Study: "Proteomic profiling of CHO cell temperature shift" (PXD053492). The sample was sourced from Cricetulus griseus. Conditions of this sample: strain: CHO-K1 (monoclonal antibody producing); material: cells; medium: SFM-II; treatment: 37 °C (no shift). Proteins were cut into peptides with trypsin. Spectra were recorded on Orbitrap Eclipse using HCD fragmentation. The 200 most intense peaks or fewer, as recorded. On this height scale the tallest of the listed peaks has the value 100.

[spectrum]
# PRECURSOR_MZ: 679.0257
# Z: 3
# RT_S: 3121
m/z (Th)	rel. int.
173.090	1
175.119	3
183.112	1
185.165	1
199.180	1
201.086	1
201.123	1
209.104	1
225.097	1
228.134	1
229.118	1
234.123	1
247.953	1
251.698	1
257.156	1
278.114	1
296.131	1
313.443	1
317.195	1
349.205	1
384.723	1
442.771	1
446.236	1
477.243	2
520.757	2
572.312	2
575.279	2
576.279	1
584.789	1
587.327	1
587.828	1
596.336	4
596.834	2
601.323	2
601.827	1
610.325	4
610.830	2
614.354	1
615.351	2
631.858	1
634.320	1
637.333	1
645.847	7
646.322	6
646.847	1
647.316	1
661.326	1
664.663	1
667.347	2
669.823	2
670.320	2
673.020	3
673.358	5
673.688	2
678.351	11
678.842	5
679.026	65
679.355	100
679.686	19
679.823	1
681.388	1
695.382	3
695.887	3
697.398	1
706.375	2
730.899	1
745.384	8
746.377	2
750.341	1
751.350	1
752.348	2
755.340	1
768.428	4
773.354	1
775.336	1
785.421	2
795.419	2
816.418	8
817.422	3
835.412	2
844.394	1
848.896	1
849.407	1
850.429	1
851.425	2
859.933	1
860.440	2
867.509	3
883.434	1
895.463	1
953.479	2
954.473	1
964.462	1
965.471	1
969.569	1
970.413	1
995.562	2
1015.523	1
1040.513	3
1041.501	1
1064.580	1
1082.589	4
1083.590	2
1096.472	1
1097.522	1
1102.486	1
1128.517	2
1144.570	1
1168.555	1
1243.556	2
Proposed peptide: LRGIEQAVQSHAVAEEAAR - confident, 99%
Intensity explained: 78%; Bonds covered: 14 of 18
Ion assignments: 175.119 (y1), 317.195 (y3), 446.236 (y4), 575.279 (y5), 646.322 (y6), 745.384 (y7), 816.418 (y8), 953.479 (y9), 477.243 (y9^2+), 1040.513 (y10), 520.757 (y10^2+), 1168.555 (y11), 584.789 (y11^2+), 634.320 (y12^2+), 883.434 (y17^2+), 697.398 (b6), 349.205 (b6^2+), 768.428 (b7), 384.723 (b7^2+), 867.509 (b8), 995.562 (b9), 1082.589 (b10), 610.325 (b11^2+), 645.847 (b12^2+), 695.382 (b13^2+), 730.899 (b14^2+), 795.419 (b15^2+), 859.933 (b16^2+), 895.463 (b17^2+), 661.326 (y13-17^2+), 1064.580 (b10-18), 601.323 (b11-18^2+), 637.333 (b12-17^2+), 851.425 (b16-17^2+), 673.020 (precursor-18^3+), 673.358 (precursor-17^3+), 679.026 (precursor^3+), 173.090 (int(AE-28)), 201.086 (int(AE)), 209.104 (int(HA)), 225.097 (int(SH)), 228.134 (int(VQ)), 576.279 (y5 isotope), 601.827 (b11-18^2+ isotope), 610.830 (b11^2+ isotope), 673.688 (precursor-17^3+ isotope), 679.355 (precursor^3+ isotope), 679.686 (precursor^3+ 2nd isotope), 695.887 (b13^2+ isotope), 817.422 (y8 isotope), 860.440 (b16^2+ isotope), 1083.590 (b10 isotope)
Likely also present: GHAYSVTGAEEVESSGSLQK, charge 3, m/z 679.32; its peaks: 706.375 (y7), 773.354 (b8), 835.412 (y8), 844.394 (b9)